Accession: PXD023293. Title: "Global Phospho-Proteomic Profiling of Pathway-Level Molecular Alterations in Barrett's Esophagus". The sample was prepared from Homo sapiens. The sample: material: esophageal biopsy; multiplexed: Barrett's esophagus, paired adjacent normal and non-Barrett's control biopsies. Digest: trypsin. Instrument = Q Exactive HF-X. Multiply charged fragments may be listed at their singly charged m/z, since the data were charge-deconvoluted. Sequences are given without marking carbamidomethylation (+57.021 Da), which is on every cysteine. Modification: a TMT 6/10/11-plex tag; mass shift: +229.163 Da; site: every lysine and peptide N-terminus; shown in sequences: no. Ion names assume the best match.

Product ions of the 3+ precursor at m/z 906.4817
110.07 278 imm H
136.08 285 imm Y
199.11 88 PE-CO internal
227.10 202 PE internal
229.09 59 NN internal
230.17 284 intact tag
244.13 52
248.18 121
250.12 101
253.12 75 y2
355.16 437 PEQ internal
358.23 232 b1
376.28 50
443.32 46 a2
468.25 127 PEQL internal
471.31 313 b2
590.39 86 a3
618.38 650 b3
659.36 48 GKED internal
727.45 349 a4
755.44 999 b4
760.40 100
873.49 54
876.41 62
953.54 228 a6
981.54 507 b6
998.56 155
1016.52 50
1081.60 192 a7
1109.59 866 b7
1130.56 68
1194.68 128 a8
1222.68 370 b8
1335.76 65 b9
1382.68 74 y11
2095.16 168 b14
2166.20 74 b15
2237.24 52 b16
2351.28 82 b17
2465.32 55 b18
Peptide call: QLFHPEQLITGKEDAANNYA - likely / QIFHPEQLITGKEDAANNYA - unlikely
Mass alone cannot separate the I and L versions.
Precursor neutral mass: 2716.423 Da